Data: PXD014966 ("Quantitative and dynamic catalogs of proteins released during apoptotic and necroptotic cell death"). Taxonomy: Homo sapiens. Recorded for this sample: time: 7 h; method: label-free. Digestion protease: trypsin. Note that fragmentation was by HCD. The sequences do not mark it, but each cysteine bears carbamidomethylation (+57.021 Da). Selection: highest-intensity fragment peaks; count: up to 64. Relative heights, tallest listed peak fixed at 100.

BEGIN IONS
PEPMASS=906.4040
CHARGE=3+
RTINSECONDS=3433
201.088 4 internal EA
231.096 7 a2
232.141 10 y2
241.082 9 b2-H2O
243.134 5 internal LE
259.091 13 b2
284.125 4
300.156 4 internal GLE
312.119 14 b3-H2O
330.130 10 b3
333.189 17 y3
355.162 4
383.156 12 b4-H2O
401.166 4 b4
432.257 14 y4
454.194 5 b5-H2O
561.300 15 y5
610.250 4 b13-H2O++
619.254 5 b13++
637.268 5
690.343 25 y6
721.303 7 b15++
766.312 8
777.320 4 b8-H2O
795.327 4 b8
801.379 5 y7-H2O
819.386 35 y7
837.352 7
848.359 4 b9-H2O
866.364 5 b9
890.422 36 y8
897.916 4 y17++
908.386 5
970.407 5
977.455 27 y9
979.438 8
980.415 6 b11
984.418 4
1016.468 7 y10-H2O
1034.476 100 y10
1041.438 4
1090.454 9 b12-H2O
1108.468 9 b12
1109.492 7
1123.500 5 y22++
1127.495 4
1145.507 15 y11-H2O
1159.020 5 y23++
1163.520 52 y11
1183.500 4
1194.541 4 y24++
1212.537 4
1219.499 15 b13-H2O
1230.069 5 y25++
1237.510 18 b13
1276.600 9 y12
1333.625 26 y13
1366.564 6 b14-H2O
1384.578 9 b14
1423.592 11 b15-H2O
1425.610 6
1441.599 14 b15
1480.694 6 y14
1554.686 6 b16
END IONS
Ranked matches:
* EEAAAGEHAGGQEFGLEGSAEEEVTGR (prob. 99%)
Modified residues: none; Formula: C111H169N33O47; Theoretical neutral mass: 2716.1849 Da; Mass error: +2.0 ppm; Cleavages seen: 22 of 26; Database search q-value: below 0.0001; Protein match: Apolipoprotein B receptor (APOBR, Q0VD83); Protein positions: 796-822; Protein's organism: Homo sapiens; Neutral mass: 2716.190 Da; Order taken from the database: G6-H8, G26-R27